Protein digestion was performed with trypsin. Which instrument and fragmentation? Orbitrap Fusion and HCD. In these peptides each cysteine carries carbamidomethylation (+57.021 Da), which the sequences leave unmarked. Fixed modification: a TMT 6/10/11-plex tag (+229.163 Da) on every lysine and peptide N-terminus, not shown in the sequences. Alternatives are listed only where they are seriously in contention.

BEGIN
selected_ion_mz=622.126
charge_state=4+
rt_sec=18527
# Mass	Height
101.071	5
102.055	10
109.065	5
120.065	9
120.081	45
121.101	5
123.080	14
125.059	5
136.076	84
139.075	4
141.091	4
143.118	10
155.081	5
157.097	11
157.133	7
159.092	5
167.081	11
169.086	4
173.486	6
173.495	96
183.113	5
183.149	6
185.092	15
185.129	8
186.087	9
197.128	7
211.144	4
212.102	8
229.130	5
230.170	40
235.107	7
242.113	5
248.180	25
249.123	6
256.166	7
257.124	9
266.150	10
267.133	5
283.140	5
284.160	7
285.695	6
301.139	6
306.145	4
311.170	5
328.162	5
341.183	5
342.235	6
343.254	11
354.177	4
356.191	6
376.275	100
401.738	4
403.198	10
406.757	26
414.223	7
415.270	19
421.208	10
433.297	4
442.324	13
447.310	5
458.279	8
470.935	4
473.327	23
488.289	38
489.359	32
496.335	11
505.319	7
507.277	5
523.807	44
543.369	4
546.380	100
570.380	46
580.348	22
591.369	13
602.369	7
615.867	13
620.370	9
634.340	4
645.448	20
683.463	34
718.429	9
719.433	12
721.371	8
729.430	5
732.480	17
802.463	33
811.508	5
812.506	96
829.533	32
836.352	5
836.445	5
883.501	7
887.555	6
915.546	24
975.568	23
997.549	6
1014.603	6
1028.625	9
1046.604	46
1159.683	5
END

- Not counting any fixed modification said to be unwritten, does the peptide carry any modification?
  No modifications to list.

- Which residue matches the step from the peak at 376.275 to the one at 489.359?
  Subtraction gives 113.084, which matches the residue mass of leucine or isoleucine (L/I) (113.084).

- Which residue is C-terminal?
  K (lysine).

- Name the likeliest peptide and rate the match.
  1. LVQIEYALAAVAGGAPSVGIK | 99%

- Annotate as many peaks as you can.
  101.07 -> immonium Q, 102.06 -> immonium E, 136.08 -> immonium Y, 157.10 -> int(VG), 157.13 -> int(AL-CO), 167.08 -> int(PS-H2O), 185.09 -> int(PS), 185.13 -> int(AL), 186.09 -> int(AGG), 230.17 -> intact tag, 235.11 -> int(YA), 256.17 -> int(ALA), 257.12 -> int(AGGA), 266.15 -> int(PSV-H2O), 283.14 -> int(GGAP), 284.16 -> int(PSV), 341.18 -> int(PSVG), 343.25 -> b1+, 376.28 -> y1+, 406.76 -> y6-NH3++, 415.27 -> y6++, 442.32 -> b2+, 489.36 -> y2+, 546.38 -> y3+, 570.38 -> b3+, 645.45 -> y4+, 683.46 -> b4+, 732.48 -> y5+, 812.51 -> b5+, 829.53 -> y6+, 975.57 -> b6+, 1014.60 -> y9+, 1046.60 -> b7+, 1159.68 -> b8+

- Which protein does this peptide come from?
  Proteasome subunit alpha type-2 (PSMA2, A0A8D1LWZ4), residues 33 to 53.

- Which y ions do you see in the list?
  y1, y2, y3, y4, y5, y6 and y9.

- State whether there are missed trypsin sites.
  There are none.

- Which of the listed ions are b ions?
  b1, b2, b3, b4, b5, b6, b7 and b8.